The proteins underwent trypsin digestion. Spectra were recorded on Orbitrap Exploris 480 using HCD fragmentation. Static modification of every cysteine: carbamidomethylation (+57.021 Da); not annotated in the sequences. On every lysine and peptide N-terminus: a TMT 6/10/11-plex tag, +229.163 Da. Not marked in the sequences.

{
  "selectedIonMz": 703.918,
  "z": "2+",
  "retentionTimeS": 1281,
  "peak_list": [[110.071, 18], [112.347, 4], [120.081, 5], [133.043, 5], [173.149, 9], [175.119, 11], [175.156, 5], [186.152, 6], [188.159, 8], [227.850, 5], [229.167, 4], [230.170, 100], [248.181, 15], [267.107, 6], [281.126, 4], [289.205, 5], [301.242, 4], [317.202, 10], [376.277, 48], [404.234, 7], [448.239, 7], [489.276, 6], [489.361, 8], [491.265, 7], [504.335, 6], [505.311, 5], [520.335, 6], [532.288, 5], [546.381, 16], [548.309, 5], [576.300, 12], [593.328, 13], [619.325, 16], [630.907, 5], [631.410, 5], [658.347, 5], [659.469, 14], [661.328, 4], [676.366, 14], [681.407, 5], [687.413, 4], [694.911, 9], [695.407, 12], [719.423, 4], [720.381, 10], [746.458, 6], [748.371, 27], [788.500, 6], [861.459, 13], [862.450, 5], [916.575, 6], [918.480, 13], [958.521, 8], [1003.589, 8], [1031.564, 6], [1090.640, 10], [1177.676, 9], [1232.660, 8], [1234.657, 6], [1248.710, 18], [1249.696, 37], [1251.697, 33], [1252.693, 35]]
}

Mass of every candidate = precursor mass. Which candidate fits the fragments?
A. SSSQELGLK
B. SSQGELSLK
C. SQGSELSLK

Final answer: A, SSSQELGLK. b and y ions that find a matching peak: 16 for A, 9 for B and 6 for C.

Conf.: 0.99
Fragment matches:
* 230.170 = intact tag
* 289.205 = a1
* 317.202 = b1
* 376.277 = y1
* 404.234 = b2
* 489.361 = y2
* 491.265 = b3
* 546.381 = y3
* 619.325 = b4
* 659.469 = y4
* 694.911 = p-H2O++
* 695.407 = p-NH3++
* 748.371 = b5
* 788.500 = y5
* 861.459 = b6
* 916.575 = y6
* 918.480 = b7
* 1003.589 = y7
* 1031.564 = b8
* 1090.640 = y8